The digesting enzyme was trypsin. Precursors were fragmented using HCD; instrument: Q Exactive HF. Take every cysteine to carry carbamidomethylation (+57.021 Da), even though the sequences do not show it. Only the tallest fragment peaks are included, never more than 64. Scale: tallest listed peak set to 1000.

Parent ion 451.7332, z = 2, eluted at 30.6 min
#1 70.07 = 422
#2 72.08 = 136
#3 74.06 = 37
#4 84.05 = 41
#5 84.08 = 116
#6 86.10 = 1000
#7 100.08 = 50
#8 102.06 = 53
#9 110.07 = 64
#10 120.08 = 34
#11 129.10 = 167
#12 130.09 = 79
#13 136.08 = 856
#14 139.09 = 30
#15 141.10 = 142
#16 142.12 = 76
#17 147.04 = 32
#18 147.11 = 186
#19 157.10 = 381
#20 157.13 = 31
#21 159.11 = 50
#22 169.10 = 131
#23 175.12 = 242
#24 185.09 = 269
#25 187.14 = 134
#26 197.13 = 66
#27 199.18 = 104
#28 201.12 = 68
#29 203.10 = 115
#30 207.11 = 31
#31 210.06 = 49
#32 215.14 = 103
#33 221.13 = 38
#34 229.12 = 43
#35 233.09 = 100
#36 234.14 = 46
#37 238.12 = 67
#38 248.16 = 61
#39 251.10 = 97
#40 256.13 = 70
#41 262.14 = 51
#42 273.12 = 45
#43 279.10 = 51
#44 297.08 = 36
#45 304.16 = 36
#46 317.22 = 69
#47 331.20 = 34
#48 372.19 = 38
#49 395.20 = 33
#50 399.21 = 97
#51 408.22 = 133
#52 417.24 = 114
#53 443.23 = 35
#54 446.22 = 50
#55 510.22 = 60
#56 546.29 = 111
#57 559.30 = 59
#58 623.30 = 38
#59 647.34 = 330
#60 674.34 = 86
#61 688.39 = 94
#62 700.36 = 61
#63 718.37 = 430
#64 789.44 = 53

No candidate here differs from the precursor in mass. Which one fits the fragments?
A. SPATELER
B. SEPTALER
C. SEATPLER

The answer is A.

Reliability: 99%
Peak labels: 70.07 [imm P], 74.06 [imm T], 84.05 [imm E-H2O], 86.10 [imm L/I], 102.06 [imm E], 141.10 [internal PA-CO], 157.10 [a2], 169.10 [internal PA], 175.12 [y1], 185.09 [b2], 238.12 [b3-H2O], 256.13 [b3], 304.16 [y2], 399.21 [y7-H2O²⁺], 408.22 [y7²⁺], 417.24 [y3], 546.29 [y4], 647.34 [y5], 700.36 [y6-H2O], 718.37 [y6]